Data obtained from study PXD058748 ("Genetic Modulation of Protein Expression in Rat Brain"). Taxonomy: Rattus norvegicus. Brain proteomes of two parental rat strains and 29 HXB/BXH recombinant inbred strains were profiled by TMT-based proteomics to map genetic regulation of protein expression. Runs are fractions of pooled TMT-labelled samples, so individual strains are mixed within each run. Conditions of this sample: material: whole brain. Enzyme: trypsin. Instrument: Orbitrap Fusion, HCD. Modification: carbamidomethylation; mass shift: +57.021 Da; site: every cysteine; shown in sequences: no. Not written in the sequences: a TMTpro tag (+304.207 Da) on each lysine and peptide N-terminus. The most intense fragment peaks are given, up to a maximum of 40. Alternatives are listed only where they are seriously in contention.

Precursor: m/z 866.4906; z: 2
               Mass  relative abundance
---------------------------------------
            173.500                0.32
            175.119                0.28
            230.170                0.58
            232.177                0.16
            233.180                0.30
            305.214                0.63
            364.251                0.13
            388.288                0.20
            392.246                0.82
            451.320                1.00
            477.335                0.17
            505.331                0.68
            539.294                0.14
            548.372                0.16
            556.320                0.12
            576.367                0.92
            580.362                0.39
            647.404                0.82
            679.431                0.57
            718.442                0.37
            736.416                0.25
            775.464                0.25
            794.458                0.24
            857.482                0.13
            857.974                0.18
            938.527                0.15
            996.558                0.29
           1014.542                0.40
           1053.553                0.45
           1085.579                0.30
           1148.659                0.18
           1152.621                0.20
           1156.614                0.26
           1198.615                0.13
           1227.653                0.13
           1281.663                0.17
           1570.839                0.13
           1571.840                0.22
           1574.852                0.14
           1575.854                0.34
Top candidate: SLAAAGYDVEK
Chance of being right: 0.99
PTMs: only the fixed ones | Calculated monoisotopic mass: 1730.9700 Da | Mass error: -1.9 ppm | Matched intensity: 72% | Bond coverage: 10 of 10 | Observed mass: 1730.967 Da
Assignments: 451.32 [y1]; 580.36 [y2]; 679.43 [y3]; 794.46 [y4]; 1014.54 [y6]; 1085.58 [y7]; 1156.61 [y8]; 1227.65 [y9]; 392.25 [b1]; 505.33 [b2]; 576.37 [b3]; 647.40 [b4]; 718.44 [b5]; 775.46 [b6]; 938.53 [b7]; 1053.55 [b8]; 1152.62 [b9]; 1281.66 [b10]; 364.25 [a1]; 477.34 [a2]; 548.37 [a3]; 857.48 [prec-H2O++]; 857.97 [prec-NH3++]; 305.21 [intact tag]